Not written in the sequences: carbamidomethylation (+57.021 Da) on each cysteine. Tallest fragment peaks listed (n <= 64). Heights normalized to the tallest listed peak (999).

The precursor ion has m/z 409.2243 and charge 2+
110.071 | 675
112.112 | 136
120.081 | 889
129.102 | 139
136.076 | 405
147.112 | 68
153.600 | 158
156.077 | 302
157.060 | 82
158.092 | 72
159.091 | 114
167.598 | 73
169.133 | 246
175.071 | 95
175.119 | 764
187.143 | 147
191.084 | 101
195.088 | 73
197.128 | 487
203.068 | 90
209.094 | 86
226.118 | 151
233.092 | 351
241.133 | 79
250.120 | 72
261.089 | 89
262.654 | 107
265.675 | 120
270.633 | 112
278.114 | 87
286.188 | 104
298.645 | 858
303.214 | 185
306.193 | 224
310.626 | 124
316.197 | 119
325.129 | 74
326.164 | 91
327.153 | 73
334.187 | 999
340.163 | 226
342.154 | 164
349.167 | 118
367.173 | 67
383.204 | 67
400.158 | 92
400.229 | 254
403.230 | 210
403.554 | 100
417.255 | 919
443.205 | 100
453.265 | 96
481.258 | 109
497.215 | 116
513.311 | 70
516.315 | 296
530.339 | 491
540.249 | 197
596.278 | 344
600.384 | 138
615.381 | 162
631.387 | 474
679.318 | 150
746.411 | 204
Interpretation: SDVILDR (prob. 0.90)
Error: -0.1 ppm | Species: Bos taurus | Precursor neutral mass: 816.434 Da | Stretches of unproven order: S1-D2, L5-D6
Peak annotations:
175.119 → y1
516.315 → y4
403.230 → y3
615.381 → y5
175.071 → a2
203.068 → b2
158.092 → y1-17
Probably mixed in: HESGKGTLRNK, charge 3, m/z 409.56; its peaks: y1 147.112, y3 417.255, y4 530.339, b6 596.278, y5 631.387

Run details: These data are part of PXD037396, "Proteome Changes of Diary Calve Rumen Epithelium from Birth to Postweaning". The sample analysed here came from Bos taurus. The sample: strain: Holstein; material: rumen epithelium. For digestion, trypsin was used. How were the spectra acquired? On Q Exactive HF, using HCD.